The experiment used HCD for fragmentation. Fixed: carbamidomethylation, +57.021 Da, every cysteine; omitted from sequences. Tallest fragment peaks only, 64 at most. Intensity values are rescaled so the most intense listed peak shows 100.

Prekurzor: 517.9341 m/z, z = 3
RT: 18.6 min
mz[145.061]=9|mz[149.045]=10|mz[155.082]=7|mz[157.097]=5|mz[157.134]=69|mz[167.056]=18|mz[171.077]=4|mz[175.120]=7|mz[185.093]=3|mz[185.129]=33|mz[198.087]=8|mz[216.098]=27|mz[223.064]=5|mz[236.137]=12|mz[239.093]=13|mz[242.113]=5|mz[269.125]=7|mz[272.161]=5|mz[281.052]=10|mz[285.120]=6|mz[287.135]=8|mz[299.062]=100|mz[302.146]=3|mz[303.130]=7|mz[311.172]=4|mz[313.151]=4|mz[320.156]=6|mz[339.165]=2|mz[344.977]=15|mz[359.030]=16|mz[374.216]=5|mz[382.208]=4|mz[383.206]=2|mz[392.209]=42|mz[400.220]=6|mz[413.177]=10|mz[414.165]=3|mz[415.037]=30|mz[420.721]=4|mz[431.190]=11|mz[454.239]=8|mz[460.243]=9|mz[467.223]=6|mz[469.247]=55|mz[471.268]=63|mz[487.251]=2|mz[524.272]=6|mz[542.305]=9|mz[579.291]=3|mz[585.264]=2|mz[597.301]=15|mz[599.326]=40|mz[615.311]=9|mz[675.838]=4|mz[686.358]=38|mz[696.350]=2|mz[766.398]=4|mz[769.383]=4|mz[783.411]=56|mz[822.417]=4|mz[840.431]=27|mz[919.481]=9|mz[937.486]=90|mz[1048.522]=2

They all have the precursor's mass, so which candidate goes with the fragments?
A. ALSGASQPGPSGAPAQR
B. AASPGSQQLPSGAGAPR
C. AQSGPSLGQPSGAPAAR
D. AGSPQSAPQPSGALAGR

Answer: A

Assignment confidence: near certain, 99%
Peaks accounted for: y10 = 937.49, a2 = 157.13, y4 = 471.27, y8 = 783.41, y10^2+ = 469.25, y8^2+ = 392.21, y6 = 599.33, y7 = 686.36, b2 = 185.13, internal SQ = 216.10, y9 = 840.43, b7-H2O = 597.30, y4^2+ = 236.14, y5 = 542.31, y10-H2O = 919.48, y10-H2O^2+ = 460.24, internal SG = 145.06, b7 = 615.31, internal ASQ = 287.14, internal SQ-H2O = 198.09, y4-NH3 = 454.24, internal SGAS = 303.13, internal ASQ-H2O = 269.13, internal PG = 155.08, y1 = 175.12, b5 = 400.22, y11-H2O^2+ = 524.27, internal PGPSGA = 467.22, internal PS-CO = 157.10, b3 = 272.16, internal GPS = 242.11, y3 = 374.22, b5-H2O = 382.21, y9-H2O = 822.42, internal SQP = 313.15, y9^2+ = 420.72, b9 = 769.38, b4-H2O = 311.17, internal PS = 185.09, y8-H2O^2+ = 383.21, internal PGPS = 339.17, b6 = 487.25, y11-NH3 = 1048.52